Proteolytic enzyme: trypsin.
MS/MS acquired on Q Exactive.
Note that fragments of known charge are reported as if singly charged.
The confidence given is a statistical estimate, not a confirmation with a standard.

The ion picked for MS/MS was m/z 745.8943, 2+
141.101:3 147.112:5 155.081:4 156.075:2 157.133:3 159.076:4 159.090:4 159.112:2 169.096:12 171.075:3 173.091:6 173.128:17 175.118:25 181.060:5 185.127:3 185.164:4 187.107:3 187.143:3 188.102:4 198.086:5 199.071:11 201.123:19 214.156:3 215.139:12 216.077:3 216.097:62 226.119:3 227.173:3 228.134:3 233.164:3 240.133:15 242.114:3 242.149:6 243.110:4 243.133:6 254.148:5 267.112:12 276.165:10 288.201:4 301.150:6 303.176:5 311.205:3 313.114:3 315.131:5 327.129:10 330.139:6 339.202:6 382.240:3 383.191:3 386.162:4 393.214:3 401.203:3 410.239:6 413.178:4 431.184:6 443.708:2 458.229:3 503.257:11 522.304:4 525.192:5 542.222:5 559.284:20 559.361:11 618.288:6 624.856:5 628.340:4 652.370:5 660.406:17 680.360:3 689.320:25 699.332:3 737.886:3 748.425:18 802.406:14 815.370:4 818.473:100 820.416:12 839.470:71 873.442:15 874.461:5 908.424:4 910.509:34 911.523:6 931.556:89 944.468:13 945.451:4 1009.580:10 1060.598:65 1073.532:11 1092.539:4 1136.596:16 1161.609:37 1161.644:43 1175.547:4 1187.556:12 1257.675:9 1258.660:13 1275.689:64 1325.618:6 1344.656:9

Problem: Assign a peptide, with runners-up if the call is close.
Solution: SQNTELASTASLLR [0.99]

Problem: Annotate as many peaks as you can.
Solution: 155.081 -> int(TA-18); 157.133 -> int(LA-28); 159.076 -> int(AS); 173.091 -> int(TA); 173.128 -> int(SL-28); 175.118 -> y1; 185.127 -> int(LA); 188.102 -> a2; 198.086 -> b2-18; 199.071 -> b2-17; 201.123 -> int(SL); 215.139 -> int(EL-28); 216.097 -> b2; 227.173 -> int(LL); 243.110 -> int(QN); 243.133 -> int(EL); 288.201 -> y2; 313.114 -> b3-17; 330.139 -> b3; 401.203 -> int(ELAS); 413.178 -> b4-18; 431.184 -> b4; 542.222 -> b5-18; 559.361 -> y5; 660.406 -> y6; 818.473 -> y8; 931.556 -> y9; 1060.598 -> y10; 1161.644 -> y11; 1257.675 -> y12-18; 1258.660 -> y12-17; 1275.689 -> y12

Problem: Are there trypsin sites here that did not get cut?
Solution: Zero missed sites.

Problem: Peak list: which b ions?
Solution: b2, b3 and b4.